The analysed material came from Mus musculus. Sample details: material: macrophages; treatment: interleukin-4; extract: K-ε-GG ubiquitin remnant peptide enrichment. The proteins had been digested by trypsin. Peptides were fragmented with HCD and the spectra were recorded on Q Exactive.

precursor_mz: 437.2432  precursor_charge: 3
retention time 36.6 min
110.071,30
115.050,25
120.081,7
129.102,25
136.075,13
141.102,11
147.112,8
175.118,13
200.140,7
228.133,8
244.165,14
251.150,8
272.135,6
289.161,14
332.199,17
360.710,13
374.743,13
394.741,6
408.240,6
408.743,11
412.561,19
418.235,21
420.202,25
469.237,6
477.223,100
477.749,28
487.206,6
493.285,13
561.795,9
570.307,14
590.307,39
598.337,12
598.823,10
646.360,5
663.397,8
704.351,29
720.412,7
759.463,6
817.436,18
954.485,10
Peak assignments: 110.071 is imm(H); 175.118 is y1; 200.140 is internal LN-CO; 228.133 is internal LN; 251.150 is internal HL; 272.135 is y2-NH3; 289.161 is y2; 360.710 is b5++; 408.743 is b6-NH3++; 420.202 is y3; 469.237 is y8-NH3++; 477.223 is y4; 477.749 is y8++; 493.285 is b3; 590.307 is y5; 598.823 is y9++; 704.351 is y6; 720.412 is b5; 817.436 is y7; 954.485 is y8
Proposed sequence: LK[GG]HLNLGMNR
Est. probability: 0.99
Modifications: a diglycine remnant of ubiquitin on K2
Molecular formula: C55H96N20O15S
Monoisotopic mass: 1308.7085 Da
Precursor error: -0.5 ppm
Share of listed intensity explained: 62%
Cleavages seen: 9 of 9
From protein: Ras suppressor protein 1 (Rsu1, Q01730)
Species: Mus musculus
Neutral mass: 1308.708 Da
Stretches of unproven order: none